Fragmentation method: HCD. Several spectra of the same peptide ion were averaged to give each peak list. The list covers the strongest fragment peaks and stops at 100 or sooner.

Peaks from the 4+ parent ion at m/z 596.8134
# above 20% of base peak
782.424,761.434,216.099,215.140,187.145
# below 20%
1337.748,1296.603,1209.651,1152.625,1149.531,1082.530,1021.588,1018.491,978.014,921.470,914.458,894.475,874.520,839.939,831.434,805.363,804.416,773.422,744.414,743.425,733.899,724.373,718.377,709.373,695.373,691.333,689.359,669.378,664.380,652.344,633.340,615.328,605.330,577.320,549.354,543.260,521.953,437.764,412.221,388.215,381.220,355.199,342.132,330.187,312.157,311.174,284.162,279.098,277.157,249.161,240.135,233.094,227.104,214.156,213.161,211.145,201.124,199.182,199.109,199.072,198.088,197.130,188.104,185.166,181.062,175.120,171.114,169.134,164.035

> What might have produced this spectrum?
TISQLYDPEKGMFLPDRFVK
Probability correct: 0.99
Alternative assignments: none found

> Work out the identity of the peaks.
197.130 [y3²⁺] | 549.354 [y4] | 664.380 [y5] | 761.434 [y6] | 381.220 [y6²⁺] | 874.520 [y7] | 437.764 [y7²⁺] | 1021.588 [y8] | 1152.625 [y9] | 1209.651 [y10] | 605.330 [y10²⁺] | 1337.748 [y11] | 669.378 [y11²⁺] | 733.899 [y12²⁺] | 782.424 [y13²⁺] | 521.953 [y13³⁺] | 839.939 [y14²⁺] | 921.470 [y15²⁺] | 978.014 [y16²⁺] | 652.344 [y16³⁺] | 215.140 [b2] | 743.425 [y6-H2O] | 744.414 [y6-NH3] | 773.422 [y13-H2O²⁺] | 284.162 [b3-H2O] | 412.221 [b4-H2O] | 689.359 [b6-NH3] | 187.145 [a2] | 188.104 [internal SQ-CO] | 198.088 [internal SQ-H2O] | 199.109 [internal PE-CO] | 201.124 [internal IS] | 211.145 [internal LP] | 216.099 [internal SQ] | 227.104 [internal PE] | 249.161 [internal LY-CO] | 277.157 [internal LY] | 279.098 [internal YD] | 342.132 [internal DPE] | 355.199 [internal PEK] | 543.260 [internal PEKGM] | 615.328 [internal PDRFV]

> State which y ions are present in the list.
y3, y4, y5, y6, y7, y8, y9, y10, y11, y12, y13, y14, y15 and y16.

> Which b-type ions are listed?
b2.